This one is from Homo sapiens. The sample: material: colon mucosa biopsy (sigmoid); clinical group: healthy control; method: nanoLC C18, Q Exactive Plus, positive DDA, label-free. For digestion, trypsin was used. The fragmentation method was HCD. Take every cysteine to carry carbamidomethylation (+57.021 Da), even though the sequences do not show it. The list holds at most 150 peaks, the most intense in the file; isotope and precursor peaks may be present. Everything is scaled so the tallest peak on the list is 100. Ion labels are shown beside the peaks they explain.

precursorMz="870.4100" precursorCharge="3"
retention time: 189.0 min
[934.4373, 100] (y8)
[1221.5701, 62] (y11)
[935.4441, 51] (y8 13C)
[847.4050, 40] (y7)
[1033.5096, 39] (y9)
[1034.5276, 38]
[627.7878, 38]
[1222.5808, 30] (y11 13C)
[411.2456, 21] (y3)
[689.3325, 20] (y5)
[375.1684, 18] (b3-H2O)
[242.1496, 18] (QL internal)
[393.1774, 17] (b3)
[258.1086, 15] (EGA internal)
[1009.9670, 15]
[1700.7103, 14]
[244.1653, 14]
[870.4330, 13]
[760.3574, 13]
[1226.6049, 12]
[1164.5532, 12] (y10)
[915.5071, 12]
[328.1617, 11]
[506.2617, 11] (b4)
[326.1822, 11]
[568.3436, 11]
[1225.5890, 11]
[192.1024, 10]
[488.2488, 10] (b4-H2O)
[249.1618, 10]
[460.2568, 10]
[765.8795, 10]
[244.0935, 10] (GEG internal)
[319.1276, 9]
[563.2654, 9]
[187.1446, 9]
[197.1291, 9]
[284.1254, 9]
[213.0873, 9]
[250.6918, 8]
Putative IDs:
#1 YTQLQYIGEGAYGMVSSAYDHVR picked at isotope +1 (likely, 75%)
#2 YTQLQ[Deamidated]YIGEGAYGMVSSAYDHVR (unlikely, 15%)
The extra dalton could be deamidation or an isotope peak.
Protein's organism: Homo sapiens